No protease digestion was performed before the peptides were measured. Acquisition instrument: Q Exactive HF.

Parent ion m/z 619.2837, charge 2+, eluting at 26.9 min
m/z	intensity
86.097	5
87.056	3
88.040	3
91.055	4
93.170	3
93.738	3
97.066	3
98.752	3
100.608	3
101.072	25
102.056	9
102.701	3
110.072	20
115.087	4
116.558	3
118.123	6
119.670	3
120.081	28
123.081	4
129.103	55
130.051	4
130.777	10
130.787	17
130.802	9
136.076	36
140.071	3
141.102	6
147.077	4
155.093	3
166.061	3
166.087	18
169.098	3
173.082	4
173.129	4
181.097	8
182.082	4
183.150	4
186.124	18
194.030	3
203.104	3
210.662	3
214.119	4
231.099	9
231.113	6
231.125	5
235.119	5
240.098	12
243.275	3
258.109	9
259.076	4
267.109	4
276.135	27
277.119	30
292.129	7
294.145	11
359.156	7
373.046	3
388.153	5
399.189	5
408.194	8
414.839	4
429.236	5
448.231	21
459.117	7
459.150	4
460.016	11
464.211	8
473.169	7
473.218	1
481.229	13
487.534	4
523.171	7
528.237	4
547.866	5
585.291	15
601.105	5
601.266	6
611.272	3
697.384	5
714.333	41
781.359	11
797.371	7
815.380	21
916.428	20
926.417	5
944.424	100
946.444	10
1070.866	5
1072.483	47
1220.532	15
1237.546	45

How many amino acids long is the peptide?
A total of 9 residues.

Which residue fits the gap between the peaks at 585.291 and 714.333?
A difference of 129.042 is observed; it matches glutamate (E), residue mass 129.043.

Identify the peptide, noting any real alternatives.
1. YQRHETEQF | confident, 99%

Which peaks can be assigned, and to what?
Q immonium at 101.07, E immonium at 102.06, H immonium at 110.07, F immonium at 120.08, Y immonium at 136.08, y1 at 166.09, int(ET-CO) at 203.10, int(ET) at 231.10, int(EQ-H2O) at 240.10, int(EQ) at 258.11, int(HE) at 267.11, y2-H2O at 276.14, y2-NH3 at 277.12, b2 at 292.13, y2 at 294.15, int(TEQ) at 359.16, b6-H2O 2+ at 399.19, b6 2+ at 408.19, b3 at 448.23, b8-NH3 2+ at 528.24, b4 at 585.29, b5 at 714.33, b6-H2O at 797.37, b6 at 815.38, a7 at 916.43, b7-H2O at 926.42, b7 at 944.42, y7 at 946.44, b8 at 1072.48

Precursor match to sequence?
Calculated m/z 619.2835 implies an error of +0.4 ppm.

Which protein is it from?
Transcription elongation factor SPT6 (SUPT6H, Q7KZ85), residues 554 to 562.

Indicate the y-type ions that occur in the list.
y1, y2 and y7.

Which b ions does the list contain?
b2, b3, b4, b5, b6, b7 and b8.